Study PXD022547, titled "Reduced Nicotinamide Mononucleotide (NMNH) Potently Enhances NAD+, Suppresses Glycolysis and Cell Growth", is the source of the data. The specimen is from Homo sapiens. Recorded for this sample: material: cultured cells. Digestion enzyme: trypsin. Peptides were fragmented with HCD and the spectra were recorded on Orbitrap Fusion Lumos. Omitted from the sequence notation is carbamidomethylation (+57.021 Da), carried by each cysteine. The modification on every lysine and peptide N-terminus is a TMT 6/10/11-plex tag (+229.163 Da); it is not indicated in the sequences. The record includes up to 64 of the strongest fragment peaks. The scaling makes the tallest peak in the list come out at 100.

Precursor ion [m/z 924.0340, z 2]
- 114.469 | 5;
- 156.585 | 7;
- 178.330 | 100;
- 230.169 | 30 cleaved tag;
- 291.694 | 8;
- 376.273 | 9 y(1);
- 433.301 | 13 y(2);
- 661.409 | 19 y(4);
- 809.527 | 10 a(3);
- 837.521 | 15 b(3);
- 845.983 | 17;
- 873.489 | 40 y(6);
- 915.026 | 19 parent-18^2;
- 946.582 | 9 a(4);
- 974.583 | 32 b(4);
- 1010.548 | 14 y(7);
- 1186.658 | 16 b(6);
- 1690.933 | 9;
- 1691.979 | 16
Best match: SKYHPDEVGK
Assignment confidence: almost certain
Mods: only the fixed ones; Monoisotopic mass: 1846.0557 Da; Precursor mass error: -1.2 ppm; Share of listed intensity explained: 58%; Bond coverage: 5 of 9; Protein match: Serrate RNA effector molecule homolog (SRRT, Q9BXP5); Location: 199-208; Organism: Homo sapiens; Residues the ladder does not order: S1-Y3, P5-D6, E7-V8